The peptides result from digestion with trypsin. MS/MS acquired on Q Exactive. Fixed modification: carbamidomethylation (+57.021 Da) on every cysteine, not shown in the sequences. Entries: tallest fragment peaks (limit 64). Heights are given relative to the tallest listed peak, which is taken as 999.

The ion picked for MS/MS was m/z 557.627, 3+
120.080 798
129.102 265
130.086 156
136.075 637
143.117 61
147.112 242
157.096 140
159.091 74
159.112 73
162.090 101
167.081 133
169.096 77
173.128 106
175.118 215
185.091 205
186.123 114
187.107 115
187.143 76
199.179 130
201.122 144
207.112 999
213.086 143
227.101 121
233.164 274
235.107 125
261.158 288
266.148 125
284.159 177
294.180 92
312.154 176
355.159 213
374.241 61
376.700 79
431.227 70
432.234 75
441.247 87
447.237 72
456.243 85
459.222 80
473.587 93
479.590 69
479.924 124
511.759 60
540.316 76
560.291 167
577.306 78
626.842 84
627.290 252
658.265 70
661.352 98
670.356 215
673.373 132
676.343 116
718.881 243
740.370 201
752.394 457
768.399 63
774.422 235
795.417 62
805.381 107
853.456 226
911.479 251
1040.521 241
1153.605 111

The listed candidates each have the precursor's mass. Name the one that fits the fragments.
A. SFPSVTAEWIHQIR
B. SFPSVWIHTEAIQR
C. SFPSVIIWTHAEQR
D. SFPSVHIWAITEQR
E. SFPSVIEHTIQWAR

Answer: E

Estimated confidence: 99%
Ion assignments: 120.080 imm. F; 157.096 internal PS-CO; 159.091 imm. W; 159.112 internal SV-CO; 167.081 internal PS-H2O; 169.096 internal SV-H2O; 175.118 y1; 185.091 internal PS; 187.107 internal SV; 207.112 a2; 235.107 b2; 266.148 internal PSV-H2O; 284.159 internal PSV; 431.227 internal FPSV; 432.234 y3; 447.237 y7-H2O^2; 456.243 y7^2; 479.590 y12^3; 511.759 y8-H2O^2; 560.291 y4; 577.306 y9^2; 626.842 y10^2; 661.352 y11-H2O^2; 670.356 y11^2; 673.373 y5; 718.881 y12^2; 740.370 b13-NH3^2; 774.422 y6; 911.479 y7; 1040.521 y8; 1153.605 y9